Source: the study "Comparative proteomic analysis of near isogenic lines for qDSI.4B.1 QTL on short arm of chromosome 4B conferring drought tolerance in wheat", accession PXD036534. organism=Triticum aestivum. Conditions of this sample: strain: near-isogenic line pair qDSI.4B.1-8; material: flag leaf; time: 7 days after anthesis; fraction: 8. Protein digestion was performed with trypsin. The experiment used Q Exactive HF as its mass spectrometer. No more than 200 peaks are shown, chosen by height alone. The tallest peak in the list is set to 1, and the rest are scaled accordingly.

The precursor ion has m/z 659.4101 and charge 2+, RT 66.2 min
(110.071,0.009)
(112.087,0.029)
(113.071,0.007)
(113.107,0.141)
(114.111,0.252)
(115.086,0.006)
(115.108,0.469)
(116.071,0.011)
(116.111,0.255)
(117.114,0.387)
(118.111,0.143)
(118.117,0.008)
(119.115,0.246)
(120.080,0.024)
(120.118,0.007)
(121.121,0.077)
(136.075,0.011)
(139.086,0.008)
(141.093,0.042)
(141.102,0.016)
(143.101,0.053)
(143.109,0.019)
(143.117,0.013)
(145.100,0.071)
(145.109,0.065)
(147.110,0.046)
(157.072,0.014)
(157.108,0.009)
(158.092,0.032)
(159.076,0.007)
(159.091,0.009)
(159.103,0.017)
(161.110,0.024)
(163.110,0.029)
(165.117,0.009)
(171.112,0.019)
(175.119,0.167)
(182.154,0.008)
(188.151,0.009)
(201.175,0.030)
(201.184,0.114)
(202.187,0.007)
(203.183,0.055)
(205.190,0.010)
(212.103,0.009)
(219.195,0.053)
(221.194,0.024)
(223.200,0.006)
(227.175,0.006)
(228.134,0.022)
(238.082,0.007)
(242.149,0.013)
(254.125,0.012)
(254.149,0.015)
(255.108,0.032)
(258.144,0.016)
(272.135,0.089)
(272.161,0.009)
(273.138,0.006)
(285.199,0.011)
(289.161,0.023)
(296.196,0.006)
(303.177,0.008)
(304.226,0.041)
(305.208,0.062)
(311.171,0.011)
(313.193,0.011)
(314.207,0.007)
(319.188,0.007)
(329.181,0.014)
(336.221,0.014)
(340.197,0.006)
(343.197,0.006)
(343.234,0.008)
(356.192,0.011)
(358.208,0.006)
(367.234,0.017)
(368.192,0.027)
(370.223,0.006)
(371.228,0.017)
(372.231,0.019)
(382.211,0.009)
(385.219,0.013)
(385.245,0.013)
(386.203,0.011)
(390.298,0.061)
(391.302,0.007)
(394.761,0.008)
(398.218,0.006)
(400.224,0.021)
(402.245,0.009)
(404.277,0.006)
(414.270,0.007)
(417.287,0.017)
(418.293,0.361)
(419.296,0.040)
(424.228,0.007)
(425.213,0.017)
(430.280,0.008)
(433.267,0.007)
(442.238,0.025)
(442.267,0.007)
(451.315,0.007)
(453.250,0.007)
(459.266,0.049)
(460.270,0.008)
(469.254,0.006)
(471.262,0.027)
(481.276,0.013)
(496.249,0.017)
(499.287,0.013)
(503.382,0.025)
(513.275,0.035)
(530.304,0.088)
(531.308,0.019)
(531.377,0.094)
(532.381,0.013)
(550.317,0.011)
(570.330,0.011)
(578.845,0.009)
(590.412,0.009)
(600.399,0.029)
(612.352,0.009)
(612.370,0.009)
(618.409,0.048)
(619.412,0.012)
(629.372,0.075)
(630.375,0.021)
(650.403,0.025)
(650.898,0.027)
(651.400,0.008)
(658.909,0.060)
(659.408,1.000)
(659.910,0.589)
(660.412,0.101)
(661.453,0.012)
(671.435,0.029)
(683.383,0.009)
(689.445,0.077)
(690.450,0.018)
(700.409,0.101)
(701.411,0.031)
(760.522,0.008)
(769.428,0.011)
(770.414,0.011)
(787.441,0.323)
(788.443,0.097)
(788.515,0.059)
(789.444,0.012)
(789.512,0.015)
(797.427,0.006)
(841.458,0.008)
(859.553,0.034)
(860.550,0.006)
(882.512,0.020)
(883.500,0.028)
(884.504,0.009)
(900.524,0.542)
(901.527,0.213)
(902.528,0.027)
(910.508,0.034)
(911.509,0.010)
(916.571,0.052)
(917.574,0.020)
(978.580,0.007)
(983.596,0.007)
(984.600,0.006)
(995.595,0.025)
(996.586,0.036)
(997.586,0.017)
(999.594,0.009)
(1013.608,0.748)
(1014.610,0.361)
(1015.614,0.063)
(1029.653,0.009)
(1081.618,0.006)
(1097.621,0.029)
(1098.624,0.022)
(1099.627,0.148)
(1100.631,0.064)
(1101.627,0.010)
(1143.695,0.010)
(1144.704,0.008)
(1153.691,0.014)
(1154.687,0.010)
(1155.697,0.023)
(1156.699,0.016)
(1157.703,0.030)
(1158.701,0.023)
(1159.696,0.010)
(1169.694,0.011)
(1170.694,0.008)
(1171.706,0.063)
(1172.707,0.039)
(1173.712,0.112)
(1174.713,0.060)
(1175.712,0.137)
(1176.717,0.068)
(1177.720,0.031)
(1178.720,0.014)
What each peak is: [(175.12, "y1"), (289.16, "y2"), (402.25, "y3"), (459.27, "y4"), (530.30, "y5"), (629.37, "y6"), (700.41, "y7"), (787.44, "y8"), (900.52, "y9"), (418.29, "b1"), (531.38, "b2"), (618.41, "b3"), (689.45, "b4"), (788.52, "b5"), (859.55, "b6"), (916.57, "b7"), (1029.65, "b8"), (1143.70, "b9"), (157.11, "y1-H2O"), (158.09, "y1-NH3"), (272.14, "y2-NH3"), (385.22, "y3-NH3"), (442.24, "y4-NH3"), (513.28, "y5-NH3"), (683.38, "y7-NH3"), (769.43, "y8-H2O"), (770.41, "y8-NH3"), (882.51, "y9-H2O"), (883.50, "y9-NH3"), (600.40, "b3-H2O"), (671.44, "b4-H2O"), (390.30, "a1"), (503.38, "a2"), (590.41, "a3"), (661.45, "a4"), (760.52, "a5"), (650.40, "p-H2O++"), (650.90, "p-NH3++"), (659.41, "p++"), (143.12, "int. AV-CO"), (159.08, "int. SA"), (171.11, "int. AV"), (228.13, "int. LN"), (242.15, "int. AVA"), (254.15, "int. LSA-H2O"), (258.14, "int. SAV"), (272.16, "int. LSA"), (329.18, "int. SAVA"), (356.19, "int. AGLN"), (371.23, "int. LSAV"), (112.09, "imm. R-NH3"), (113.11, "reporter ion"), (114.11, "reporter ion"), (115.11, "reporter ion"), (116.11, "reporter ion"), (117.11, "reporter ion"), (118.11, "reporter ion"), (118.12, "reporter ion"), (119.12, "reporter ion"), (120.12, "reporter ion"), (121.12, "reporter ion"), (273.14, "y2-NH3 M+1"), (391.30, "a1 M+1"), (419.30, "b1 M+1"), (460.27, "y4 M+1"), (531.31, "y5 M+1"), (532.38, "b2 M+1"), (619.41, "b3 M+1"), (630.38, "y6 M+1"), (651.40, "p-NH3++ M+1"), (659.91, "p++ M+1"), (660.41, "p++ M+2"), (690.45, "b4 M+1"), (701.41, "y7 M+1"), (788.44, "y8 M+1"), (789.44, "y8 M+2"), (789.51, "b5 M+1"), (860.55, "b6 M+1"), (884.50, "y9-NH3 M+1"), (901.53, "y9 M+1"), (902.53, "y9 M+2"), (917.57, "b7 M+1"), (1144.70, "b9 M+1")]
Ranking:
#1 (+304.21)-LLSAVAGLNR 99%
PTMs: an iTRAQ 8-plex tag on the N-terminus | Monoisotopic mass: 1316.8083 Da | Share of listed intensity explained: 65% | Cleavages seen: 9 of 9 | Measured neutral mass: 1316.806 Da